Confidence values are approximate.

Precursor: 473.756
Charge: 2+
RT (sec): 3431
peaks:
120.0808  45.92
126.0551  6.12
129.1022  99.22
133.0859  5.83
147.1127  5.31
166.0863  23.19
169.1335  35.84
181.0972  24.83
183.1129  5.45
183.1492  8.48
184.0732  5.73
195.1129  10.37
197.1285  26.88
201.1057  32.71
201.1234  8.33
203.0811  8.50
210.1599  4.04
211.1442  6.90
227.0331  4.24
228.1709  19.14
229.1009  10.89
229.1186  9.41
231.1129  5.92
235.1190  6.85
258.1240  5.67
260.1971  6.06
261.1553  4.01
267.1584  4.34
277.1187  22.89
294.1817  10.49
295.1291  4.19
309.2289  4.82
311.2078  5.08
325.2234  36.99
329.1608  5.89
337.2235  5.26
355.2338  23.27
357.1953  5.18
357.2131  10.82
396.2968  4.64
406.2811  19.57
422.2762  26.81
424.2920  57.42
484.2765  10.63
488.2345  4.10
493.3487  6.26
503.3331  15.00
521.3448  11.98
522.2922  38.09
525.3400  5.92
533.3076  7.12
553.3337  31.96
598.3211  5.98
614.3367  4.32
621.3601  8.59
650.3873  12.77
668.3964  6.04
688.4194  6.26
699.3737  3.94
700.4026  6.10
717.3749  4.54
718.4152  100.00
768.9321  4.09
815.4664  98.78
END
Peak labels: 120.08 = imm(F); 166.09 = y1; 201.11 = a2; 229.10 = b2; 277.12 = y2-H2O; 294.18 = PPV internal; 295.13 = y2; 325.22 = PVK internal; 357.21 = KVE internal; 422.28 = PPVK internal; 424.29 = PVKV internal; 521.34 = PPVKV internal; 522.29 = y4; 553.33 = PVKVE internal; 621.36 = y5; 650.39 = PPVKVE internal; 700.40 = y6-H2O; 718.42 = y6; 815.47 = y7
Interpretation: MPPVKVEF (0.99)
Modifications: none | Molecular formula: C45H71N9O11S | Cleavages seen: 6 of 7 | Stretches of unproven order: K5-V6

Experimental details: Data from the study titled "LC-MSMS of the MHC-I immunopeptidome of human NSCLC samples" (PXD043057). Sample species: Homo sapiens. Conditions of this sample: material: lung tumor tissue; clinical group: non-small cell lung carcinoma; extract: MHC class I immunoprecipitation (W6/32), eluted peptides. Data were acquired on peptides that had not been treated with a protease. Instrument: orbitrap.